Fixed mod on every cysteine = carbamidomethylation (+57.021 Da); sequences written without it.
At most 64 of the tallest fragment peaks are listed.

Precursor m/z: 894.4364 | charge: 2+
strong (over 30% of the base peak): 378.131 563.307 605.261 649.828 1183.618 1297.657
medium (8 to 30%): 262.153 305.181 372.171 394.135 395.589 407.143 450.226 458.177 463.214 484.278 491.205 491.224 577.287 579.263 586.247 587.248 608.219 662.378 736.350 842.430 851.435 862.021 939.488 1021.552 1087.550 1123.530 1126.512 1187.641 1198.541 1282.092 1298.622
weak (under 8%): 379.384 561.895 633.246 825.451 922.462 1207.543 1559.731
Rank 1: DFDINPFNYVLSTSR (almost certain)
Mods: none; Theoretical neutral mass: 1786.8526 Da; Order not shown by the fragments: D1-D3, P6-F7, S12-T13, S14-R15
Ions assigned: y10+ at 1183.618 | b3+ at 378.131 | b5+ at 605.261 | y5+ at 563.307 | y11+ at 1297.657 | b4+ at 491.205 | y6+ at 662.378 | b5-H2O+ at 587.248 | y4+ at 450.226 | y8+ at 939.488 | y2+ at 262.153 | y8-NH3+ at 922.462 | b10-H2O+ at 1207.543 | y7+ at 825.451

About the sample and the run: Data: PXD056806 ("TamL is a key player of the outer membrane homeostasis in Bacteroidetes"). The specimen is from Flavobacterium johnsoniae. Outer membrane or OMV proteins digested by FASP with trypsin; nanoLC (C18 Aurora 25 cm, 60 min gradient) on timsTOF Pro with DDA-PASEF. Conditions of this sample: medium: CYE medium. Digestion protease: trypsin. Instrument for these spectra: timsTOF Pro.